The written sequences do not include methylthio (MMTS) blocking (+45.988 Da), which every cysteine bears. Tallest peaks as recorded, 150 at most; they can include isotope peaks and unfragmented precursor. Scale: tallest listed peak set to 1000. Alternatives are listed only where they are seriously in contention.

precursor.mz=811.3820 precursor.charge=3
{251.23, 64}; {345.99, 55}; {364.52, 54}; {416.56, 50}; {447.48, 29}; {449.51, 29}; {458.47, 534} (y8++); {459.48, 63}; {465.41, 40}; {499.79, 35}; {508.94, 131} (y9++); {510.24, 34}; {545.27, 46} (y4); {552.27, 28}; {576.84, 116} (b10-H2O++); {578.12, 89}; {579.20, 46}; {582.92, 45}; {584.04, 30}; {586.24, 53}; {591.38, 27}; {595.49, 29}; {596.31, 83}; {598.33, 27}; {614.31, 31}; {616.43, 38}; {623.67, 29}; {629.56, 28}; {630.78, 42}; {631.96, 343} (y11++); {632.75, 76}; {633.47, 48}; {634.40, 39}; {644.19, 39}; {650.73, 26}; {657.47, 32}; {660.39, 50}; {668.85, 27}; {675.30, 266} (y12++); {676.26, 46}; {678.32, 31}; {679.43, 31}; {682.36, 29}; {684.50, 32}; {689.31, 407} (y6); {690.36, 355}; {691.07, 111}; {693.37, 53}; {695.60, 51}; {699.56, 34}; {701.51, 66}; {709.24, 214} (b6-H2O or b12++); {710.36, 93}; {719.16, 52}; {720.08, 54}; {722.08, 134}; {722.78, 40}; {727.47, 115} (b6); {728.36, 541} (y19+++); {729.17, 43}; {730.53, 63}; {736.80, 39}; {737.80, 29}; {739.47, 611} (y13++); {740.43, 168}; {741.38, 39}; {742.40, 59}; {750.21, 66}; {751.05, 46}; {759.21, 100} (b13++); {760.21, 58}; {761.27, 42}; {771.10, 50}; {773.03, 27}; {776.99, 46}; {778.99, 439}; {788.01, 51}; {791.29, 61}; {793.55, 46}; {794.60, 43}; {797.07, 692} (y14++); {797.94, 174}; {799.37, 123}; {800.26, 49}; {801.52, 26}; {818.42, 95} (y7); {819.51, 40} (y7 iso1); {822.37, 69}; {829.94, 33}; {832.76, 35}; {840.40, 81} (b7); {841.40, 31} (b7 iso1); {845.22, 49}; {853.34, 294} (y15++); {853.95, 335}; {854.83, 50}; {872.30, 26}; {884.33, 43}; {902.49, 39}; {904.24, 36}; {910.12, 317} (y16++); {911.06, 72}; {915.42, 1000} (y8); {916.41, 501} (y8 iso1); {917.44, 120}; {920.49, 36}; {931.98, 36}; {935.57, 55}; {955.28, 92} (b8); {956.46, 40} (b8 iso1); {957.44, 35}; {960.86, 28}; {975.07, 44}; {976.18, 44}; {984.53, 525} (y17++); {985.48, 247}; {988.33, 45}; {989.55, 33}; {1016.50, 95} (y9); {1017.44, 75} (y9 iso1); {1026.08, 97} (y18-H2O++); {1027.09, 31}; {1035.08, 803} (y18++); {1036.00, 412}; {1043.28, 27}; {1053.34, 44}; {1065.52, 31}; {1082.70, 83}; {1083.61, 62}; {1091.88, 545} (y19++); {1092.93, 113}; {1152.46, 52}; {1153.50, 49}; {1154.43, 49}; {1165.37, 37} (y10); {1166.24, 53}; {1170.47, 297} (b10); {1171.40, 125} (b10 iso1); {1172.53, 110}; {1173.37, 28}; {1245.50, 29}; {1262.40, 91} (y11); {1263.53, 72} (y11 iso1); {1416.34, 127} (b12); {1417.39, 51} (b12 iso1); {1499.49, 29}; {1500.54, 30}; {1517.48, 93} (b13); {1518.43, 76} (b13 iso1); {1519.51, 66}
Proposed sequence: SYLTCLLDKSPCTPEGSELKR [0.99]
Modifications: only the fixed ones
Precursor error: -0.6 ppm
Matched intensity: 57%
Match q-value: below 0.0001
Residues whose order the peaks leave open: S1-Y2, G16-S17, E18-R21

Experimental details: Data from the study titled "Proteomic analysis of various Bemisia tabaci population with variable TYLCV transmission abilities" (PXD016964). Sample organism: Bemisia tabaci. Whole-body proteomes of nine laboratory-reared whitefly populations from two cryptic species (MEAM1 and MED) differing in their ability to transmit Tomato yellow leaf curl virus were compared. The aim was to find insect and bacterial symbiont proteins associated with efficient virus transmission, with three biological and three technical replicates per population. Sample conditions: material: whole adult insects; medium: cotton seedlings. Peptides were generated by digestion with trypsin. The measurements were made on LTQ Orbitrap Velos. Fragment tolerance: 0.5 m/z.